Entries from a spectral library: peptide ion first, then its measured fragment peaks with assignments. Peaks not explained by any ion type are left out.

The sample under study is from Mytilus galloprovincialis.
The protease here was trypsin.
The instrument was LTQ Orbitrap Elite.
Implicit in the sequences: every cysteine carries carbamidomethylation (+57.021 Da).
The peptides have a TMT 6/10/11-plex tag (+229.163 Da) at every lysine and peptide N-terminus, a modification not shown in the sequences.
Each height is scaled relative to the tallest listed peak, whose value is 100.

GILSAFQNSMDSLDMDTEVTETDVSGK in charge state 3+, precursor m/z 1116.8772
120.080	31	imm(F)
230.170	56	whole tag
247.074	15	int(MD)
372.279	13	a2
376.274	22	y1
400.274	24	b2
433.296	47	y2
513.358	41	b3
520.328	95	y3
582.377	19	b4-18
600.389	69	b4
619.394	39	y4
671.427	100	b5
734.421	31	y5
818.496	95	b6
835.467	27	y6
946.549	37	b7
1060.592	41	b8
1065.556	23	y8
1147.619	43	b9
Certainty: 0.99

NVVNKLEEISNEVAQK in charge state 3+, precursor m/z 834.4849
230.170	100	whole tag
316.219	6	a1
344.213	36	b1
376.275	25	y1
415.286	16	a2
443.281	30	b2
487.306	4	y2-17
504.333	17	y2
507.328	7	b5^2
542.350	19	b3
575.372	36	y3
656.393	10	b4
674.440	10	y4
749.449	3	b9^2
803.480	16	y5
1228.679	8	y9-18
1255.777	16	b7
Certainty: 0.90

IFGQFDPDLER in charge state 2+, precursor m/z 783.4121
101.070	3	imm(Q)
120.081	12	imm(F)
158.092	6	y1-17
175.119	42	y1
185.092	7	int(DP-28)
201.124	5	int(DL-28)
213.087	20	int(DP)
215.140	6	int(LE-28)
229.119	3	int(DL)
230.170	87	whole tag
243.135	6	int(LE)
287.135	5	y2-17
304.162	4	y2
315.260	27	a1
326.171	13	int(PDL)
328.115	5	int(DPD)
333.156	4	int(FGQ)
343.254	29	b1
400.221	5	y3-17
417.246	35	y3
455.213	4	int(PDLE)
462.329	3	a2
490.324	9	b2
515.246	6	y4-17
532.274	3	y4
547.345	6	b3
629.326	100	y5
647.409	6	a4
675.405	14	b4
937.496	11	b6
1076.495	4	y9
1149.573	5	b8
1223.562	4	y10
Certainty: 0.99

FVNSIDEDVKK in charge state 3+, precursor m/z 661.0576
120.081	20	imm(F)
230.170	100	whole tag
349.244	17	a1
376.276	21	y1
377.238	35	b1
448.312	6	a2
476.307	14	b2
590.350	12	b3
649.384	6	a4
677.381	14	b4
733.529	3	y2
790.464	3	b5
905.492	15	b6
947.622	3	y4
1076.666	9	y5
1149.560	17	b8
Certainty: 0.99

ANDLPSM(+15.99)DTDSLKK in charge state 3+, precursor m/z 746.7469
230.170	89	whole tag
273.213	14	a1
301.208	11	b1
376.275	30	y1
387.256	6	a2
415.249	7	b2
502.283	3	a3
524.844	6	y5^2
530.277	100	b3
615.367	10	a4
643.361	32	b4
733.533	4	y2
933.645	16	y4
1149.725	8	y6
1531.873	9	y10-64
Certainty: 0.99